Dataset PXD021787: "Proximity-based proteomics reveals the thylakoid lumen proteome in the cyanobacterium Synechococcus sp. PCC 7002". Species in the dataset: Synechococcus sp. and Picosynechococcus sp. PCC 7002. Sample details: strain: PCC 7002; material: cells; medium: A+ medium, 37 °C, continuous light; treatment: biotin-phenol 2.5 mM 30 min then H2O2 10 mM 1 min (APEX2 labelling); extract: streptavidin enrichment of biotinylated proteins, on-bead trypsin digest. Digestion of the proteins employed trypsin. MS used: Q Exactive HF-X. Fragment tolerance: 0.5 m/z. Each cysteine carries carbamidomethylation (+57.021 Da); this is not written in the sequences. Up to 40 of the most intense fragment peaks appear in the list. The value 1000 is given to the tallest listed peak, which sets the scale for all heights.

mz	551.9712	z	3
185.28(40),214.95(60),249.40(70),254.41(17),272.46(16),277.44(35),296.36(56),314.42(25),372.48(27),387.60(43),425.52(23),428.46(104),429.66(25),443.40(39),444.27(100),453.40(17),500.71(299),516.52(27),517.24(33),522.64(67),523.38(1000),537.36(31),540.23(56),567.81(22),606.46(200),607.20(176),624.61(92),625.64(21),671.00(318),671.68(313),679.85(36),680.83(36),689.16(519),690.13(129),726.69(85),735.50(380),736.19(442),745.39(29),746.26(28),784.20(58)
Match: SPEELVIIVMDRPR 0.99
Mods: none
Chemical formula: C72H124N20O22S
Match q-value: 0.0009
Protein match: D-fructose 1,6-bisphosphatase class 2/sedoheptulose 1,7-bisphosphatase (SYNPCC7002_A1301, B1XLK5)
Protein positions: 165-178
Observed mass: 1652.892 Da
Residues the ladder does not order: L5-V6, I7-D11, R12-R14
Annotated peaks: {"428.46": "y3", "214.95": "y3²⁺", "500.71": "y8²⁺", "606.46": "y10²⁺", "671.00": "y11²⁺", "735.50": "y12²⁺", "784.20": "y13²⁺", "523.38": "y13³⁺", "185.28": "b2", "314.42": "b3", "443.40": "b4", "726.69": "y12-H2O²⁺", "429.66": "y3 isotope"}